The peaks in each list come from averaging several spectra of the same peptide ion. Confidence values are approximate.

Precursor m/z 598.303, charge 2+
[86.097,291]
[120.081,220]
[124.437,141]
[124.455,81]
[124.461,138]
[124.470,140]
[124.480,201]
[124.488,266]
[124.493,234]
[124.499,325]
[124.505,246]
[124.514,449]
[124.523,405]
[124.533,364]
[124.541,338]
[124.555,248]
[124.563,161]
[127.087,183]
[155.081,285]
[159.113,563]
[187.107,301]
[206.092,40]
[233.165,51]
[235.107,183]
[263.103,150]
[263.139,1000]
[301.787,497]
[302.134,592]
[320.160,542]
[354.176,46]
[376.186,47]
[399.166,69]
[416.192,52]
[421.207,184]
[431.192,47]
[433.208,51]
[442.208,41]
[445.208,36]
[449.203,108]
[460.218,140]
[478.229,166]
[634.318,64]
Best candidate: SVDFIGVGTGPF [firm, 99%]
Modifications: none
Share of listed intensity explained: 53%
Cleavages seen: 8 of 11
Residues the ladder does not order: S1-V2, G6-V7, P11-F12
Peaks accounted for: 86.097 -> immonium L/I; 120.081 -> immonium F; 127.087 -> int GP-CO; 155.081 -> int GP; 159.113 -> a2; 187.107 -> b2; 235.107 -> int DF-CO; 263.103 -> int DF; 263.139 -> y2; 302.134 -> b3; 320.160 -> y3; 376.186 -> int DFI; 421.207 -> y4; 431.192 -> b4-H2O; 433.208 -> int DFIG; 449.203 -> b4; 460.218 -> y5-H2O; 478.229 -> y5; 634.318 -> y7

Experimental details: Source organism: Escherichia coli. The technique used to fragment the peptides was HCD.